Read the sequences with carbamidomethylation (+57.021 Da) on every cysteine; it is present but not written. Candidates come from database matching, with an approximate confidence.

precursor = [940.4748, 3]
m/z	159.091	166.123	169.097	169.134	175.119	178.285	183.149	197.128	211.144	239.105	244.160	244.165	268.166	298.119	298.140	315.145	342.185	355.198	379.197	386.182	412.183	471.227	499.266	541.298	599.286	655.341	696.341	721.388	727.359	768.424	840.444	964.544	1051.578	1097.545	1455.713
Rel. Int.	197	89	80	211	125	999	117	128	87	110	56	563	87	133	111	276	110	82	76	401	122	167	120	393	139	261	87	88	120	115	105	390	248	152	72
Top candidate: WQALPMLEQPVAAGEM(ox)SPVINPAEPK (prob. 0.99)
Formula: C126H199N31O38S2
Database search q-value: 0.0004
Precursor neutral mass: 2818.403 Da
Order taken from the database: W1-Q2, P5-M6, E8-Q9, P10-A12, A13-M16, P18-V19, P22-E24, P25-K26
Ions assigned: 244.165 y2, 386.182 b3, 541.298 y5, 964.544 y9, 315.145 b2, 655.341 y6, 1051.578 y10, 169.134 int PV-CO, 159.091 W immonium, 471.227 int PMLE, 1097.545 b9, 599.286 int PMLEQ, 298.119 b2-NH3, 197.128 int PV, 412.183 int NPAE, 499.266 b4, 727.359 b6, 183.149 int LP-CO, 768.424 y7, 298.140 int PAE, 342.185 int LPM, 840.444 b7, 696.341 int PMLEQP, 211.144 int LP, 268.166 int PVA, 355.198 y3-H2O, 169.097 int PA, 1455.713 y14

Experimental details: The biological source of the sample is Escherichia coli. Conditions of this sample: run type: fraction series; strain: K12; material: affinity pull-down eluate from cell lysate; genotype: SPA-tagged nusG; treatment: anti-FLAG pull-down, bait NusG; extract: sulfo-SDA crosslinked tryptic peptides, peptide size exclusion fraction; fraction: SEC fraction 06. The enzyme used for digestion was trypsin. Instrument | Orbitrap Fusion Lumos.